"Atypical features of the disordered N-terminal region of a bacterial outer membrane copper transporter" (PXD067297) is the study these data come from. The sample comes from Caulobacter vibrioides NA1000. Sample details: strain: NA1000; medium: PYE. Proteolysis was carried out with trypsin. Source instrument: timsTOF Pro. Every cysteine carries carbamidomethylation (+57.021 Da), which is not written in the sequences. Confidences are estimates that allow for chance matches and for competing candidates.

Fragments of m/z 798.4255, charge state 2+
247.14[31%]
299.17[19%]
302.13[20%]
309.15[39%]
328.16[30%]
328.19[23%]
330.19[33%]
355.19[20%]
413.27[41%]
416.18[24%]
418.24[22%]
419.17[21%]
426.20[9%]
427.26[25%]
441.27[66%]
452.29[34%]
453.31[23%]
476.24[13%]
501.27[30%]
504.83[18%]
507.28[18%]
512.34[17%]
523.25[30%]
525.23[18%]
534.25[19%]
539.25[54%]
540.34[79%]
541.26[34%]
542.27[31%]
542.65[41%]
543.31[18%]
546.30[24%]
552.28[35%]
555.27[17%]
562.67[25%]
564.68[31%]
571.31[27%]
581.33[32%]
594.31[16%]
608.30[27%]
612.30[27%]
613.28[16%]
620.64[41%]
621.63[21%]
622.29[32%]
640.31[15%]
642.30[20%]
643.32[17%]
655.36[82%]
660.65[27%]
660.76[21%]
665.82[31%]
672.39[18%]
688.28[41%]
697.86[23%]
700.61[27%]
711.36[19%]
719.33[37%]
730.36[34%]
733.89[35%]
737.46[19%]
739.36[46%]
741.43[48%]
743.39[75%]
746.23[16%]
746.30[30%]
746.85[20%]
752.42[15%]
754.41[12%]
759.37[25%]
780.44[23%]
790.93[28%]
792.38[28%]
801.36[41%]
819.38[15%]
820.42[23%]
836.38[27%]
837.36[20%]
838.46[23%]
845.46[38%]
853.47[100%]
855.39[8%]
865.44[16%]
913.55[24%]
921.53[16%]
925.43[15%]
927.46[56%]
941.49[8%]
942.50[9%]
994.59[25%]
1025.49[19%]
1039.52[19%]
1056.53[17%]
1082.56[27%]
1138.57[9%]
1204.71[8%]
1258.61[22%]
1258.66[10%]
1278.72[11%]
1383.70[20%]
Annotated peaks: 328.19 b3; 441.27 b4; 540.34 b5; 655.36 b6; 743.39 y7; 752.42 b7; 853.47 b8; 941.49 y9; 1056.53 y10; 1138.57 y11-17; 1383.70 y13
Interpretation: VLDIVDPTPQTVDAL
Reliability: 99%
Modified residues: none | Precursor error: -5.6 ppm | Protein's organism: Caulobacter vibrioides | Termini: one end was not made by the enzyme | Stretches of unproven order: V1-L2, P9-L15